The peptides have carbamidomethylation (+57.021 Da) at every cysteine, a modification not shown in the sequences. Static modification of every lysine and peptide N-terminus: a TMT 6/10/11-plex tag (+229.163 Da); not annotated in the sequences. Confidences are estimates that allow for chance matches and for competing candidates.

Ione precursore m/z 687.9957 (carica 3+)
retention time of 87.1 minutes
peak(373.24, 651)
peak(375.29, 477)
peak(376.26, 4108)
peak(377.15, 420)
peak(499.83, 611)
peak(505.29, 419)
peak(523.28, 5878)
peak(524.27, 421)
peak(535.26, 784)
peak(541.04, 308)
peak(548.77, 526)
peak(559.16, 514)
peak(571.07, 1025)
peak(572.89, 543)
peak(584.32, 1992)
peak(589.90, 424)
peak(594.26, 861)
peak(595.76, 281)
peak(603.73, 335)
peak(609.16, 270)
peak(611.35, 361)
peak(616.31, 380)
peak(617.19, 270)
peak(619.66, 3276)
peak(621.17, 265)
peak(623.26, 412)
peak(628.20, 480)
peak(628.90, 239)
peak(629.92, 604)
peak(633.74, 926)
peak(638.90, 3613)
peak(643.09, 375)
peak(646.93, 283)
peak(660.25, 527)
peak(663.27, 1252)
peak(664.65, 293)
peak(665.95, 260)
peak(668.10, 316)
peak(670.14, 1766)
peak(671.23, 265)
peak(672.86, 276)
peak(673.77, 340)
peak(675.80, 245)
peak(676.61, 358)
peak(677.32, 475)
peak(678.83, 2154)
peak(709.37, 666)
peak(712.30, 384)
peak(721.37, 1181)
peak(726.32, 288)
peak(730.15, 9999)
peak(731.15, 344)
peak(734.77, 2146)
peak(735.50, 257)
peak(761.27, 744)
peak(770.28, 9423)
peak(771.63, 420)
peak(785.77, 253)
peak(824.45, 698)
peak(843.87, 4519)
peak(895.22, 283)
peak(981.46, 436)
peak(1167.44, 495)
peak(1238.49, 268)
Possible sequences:
#1 DLLS(ph)NEDAADDAFK (confidence 0.99)
Modifications: phosphorylation on S4; Error: -2.7 ppm; Protein match: Sodium-dependent neutral amino acid transporter B(0)AT2 (SLC6A15, Q9H2J7); Residues: 22-35; Protein's organism: Homo sapiens; Observed mass: 2060.965 Da; Order not fixed by the main ion series: D1-S4, N5-E6
Assigned peaks: {"y1": 376.26, "y2": 523.28, "y3": 594.26, "y4": 709.37, "y10++": 663.27, "b6": 981.46, "b7++": 548.77, "b8": 1167.44, "b8++": 584.32, "b9": 1238.49, "b9++": 619.66, "b10++": 677.32, "b11++": 734.77, "b12++": 770.28, "b13++": 843.87, "y2-H2O": 505.29, "b7-H3PO4++": 499.83, "b8-H3PO4++": 535.26, "b9-H3PO4++": 571.07, "b12-H3PO4++": 721.37, "y1 isotope": 377.15, "y2 isotope": 524.27}

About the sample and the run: Sampled organism(s): Homo sapiens. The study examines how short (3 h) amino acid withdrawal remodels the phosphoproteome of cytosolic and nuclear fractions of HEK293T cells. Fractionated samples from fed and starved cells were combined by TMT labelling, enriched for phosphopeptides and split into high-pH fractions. The sample: strain: HEK293T; material: cells; extract: phosphopeptide enrichment (Fe-NTA); fraction: 2. Proteins were proteolysed with trypsin. For these measurements the instrument was Orbitrap Fusion Lumos and fragmentation was done by CID. Fragment masses are of low resolution, good to about 0.5 m/z.